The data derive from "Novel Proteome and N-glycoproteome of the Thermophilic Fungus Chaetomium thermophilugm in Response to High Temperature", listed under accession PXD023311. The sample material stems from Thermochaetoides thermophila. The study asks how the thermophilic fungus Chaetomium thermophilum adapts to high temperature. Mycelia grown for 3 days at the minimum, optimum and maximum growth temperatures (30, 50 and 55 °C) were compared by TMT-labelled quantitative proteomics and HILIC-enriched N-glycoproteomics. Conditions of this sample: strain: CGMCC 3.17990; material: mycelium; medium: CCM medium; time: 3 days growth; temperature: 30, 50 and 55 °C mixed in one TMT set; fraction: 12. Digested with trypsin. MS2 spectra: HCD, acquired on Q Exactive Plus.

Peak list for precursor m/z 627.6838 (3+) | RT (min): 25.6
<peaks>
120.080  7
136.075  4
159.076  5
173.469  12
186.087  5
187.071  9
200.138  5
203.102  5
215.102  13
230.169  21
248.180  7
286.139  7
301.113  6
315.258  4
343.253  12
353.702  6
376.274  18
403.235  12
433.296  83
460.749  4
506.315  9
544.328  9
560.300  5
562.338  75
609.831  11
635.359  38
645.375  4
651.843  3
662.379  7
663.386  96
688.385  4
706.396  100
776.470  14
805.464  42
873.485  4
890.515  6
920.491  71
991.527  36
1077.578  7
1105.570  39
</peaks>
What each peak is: 136.075 [imm Y] | 159.076 [internal DA-CO] | 186.087 [internal AN] | 187.071 [internal DA] | 215.102 [internal VD] | 230.169 [cleaved tag] | 286.139 [internal AVD] | 301.113 [internal DAN] | 315.258 [a(1)+] | 343.253 [b(1)+] | 376.274 [y(1)+] | 433.296 [y(2)+] | 506.315 [b(2)+] | 544.328 [y(3)-H2O+] | 562.338 [y(3)+] | 635.359 [b(3)+] | 645.375 [y(4)-H2O+] | 663.386 [y(4)+] | 688.385 [b(4)-H2O+] | 706.396 [b(4)+] | 776.470 [y(5)+] | 805.464 [b(5)+] | 873.485 [y(6)-NH3+] | 890.515 [y(6)+] | 920.491 [b(6)+] | 991.527 [b(7)+] | 1077.578 [a(8)+] | 1105.570 [b(8)+]
Sequence: [+229.1629]-IYEAVDANLTEGK[+229.1629]
Chance of being right: 99%
Competing matches: none
Formula: C78[13C]8H139N17[15N]2O27 | Mass error: -0.1 ppm | Backbone bonds with an ion: 12 of 12 | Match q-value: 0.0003 | From protein: homoisocitrate dehydrogenase (CTHT_0055150, G0SBX6) | Position in protein: 324-336 | Species: Chaetomium thermophilum | Measured neutral mass: 1880.030 Da | Order taken from the database: none